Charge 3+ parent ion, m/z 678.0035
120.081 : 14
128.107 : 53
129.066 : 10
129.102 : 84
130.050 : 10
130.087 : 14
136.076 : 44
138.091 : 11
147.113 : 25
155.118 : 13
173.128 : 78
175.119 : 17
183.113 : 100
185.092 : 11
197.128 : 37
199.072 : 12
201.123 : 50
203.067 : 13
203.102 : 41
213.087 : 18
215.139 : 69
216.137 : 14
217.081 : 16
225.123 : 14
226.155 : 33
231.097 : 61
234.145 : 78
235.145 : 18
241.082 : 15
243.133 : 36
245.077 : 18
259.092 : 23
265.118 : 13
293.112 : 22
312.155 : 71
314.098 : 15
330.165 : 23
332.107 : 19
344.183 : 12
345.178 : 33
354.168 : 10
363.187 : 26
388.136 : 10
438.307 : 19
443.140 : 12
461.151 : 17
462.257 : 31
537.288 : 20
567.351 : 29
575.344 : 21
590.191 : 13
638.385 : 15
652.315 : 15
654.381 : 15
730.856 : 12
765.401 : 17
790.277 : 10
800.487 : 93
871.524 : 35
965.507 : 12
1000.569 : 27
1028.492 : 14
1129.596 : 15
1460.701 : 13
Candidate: VTEIESDEEEAPKLVESK [99%]
PTMs: none; Explained intensity: 77%; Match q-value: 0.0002; Neutral mass: 2030.989 Da
Labelled peaks: y1-H2O = 129.102; y1-NH3 = 130.087; y1 = 147.113; a2 = 173.128; b2-H2O = 183.113; int. ES-H2O = 199.072; b2 = 201.123; int. SD = 203.067; int. TE-CO = 203.102; int. TE-H2O = 213.087; int. EI-CO = 215.139; y2-H2O = 216.137; int. ES = 217.081; int. EI-H2O = 225.123; int. PK = 226.155; int. TE = 231.097; y2 = 234.145; int. EE-H2O = 241.082; int. EI = 243.133; int. DE = 245.077; int. EE = 259.092; b3-H2O = 312.155; int. ESD-H2O = 314.098; b3 = 330.165; int. ESD = 332.107; int. TEI = 344.183; y3-H2O = 345.178; y3 = 363.187; int. EEE = 388.136; int. PKLV = 438.307; int. ESDE = 461.151; y4 = 462.257; int. PKLVE = 567.351; y5 = 575.344; int. PKLVES = 654.381; y13²⁺ = 730.856; y7 = 800.487; y8 = 871.524; y9 = 1000.569; y10 = 1129.596; y13 = 1460.701

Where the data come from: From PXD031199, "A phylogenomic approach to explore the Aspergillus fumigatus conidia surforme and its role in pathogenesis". Sample details: material: conidial surface peptides (trypsin shaving); medium: potato dextrose agar. The sample was digested using trypsin. The mass spectrometer was Q Exactive HF.